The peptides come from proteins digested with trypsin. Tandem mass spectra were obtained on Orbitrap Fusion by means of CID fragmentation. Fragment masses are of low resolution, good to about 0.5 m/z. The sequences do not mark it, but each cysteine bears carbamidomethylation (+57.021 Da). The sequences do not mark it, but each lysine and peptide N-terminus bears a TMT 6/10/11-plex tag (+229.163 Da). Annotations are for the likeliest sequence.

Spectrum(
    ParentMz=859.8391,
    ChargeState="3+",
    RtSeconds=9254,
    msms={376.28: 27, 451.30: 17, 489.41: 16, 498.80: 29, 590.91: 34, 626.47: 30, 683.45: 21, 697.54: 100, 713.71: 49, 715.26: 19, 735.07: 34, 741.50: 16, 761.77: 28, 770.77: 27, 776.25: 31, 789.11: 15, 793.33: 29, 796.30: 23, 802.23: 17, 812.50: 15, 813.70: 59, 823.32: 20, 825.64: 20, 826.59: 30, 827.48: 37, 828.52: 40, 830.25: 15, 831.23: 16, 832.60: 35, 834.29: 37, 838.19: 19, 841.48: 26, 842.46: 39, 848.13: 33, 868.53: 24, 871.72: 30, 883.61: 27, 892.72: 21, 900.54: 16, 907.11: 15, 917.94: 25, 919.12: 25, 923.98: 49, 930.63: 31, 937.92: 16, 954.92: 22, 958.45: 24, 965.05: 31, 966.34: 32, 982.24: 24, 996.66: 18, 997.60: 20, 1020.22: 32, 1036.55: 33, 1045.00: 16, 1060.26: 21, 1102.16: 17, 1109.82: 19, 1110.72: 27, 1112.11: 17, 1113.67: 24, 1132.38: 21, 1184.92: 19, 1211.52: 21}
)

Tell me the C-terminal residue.
Lysine (K)

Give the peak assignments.
376.28 y1, 489.41 y2, 626.47 y3, 713.71 y4, 826.59 y5, 1113.67 y8, 1184.92 y9, 735.07 y12^2, 848.13 y14^2, 683.45 b5, 883.61 b7, 996.66 b8, 1109.82 b9, 590.91 b10^2, 697.54 b12^2, 776.25 b14^2, 1045.00 b19^2

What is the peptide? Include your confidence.
1. EGPGLAELLANVASSILSHIK [99%]

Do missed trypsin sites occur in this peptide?
Missed cleavages: none.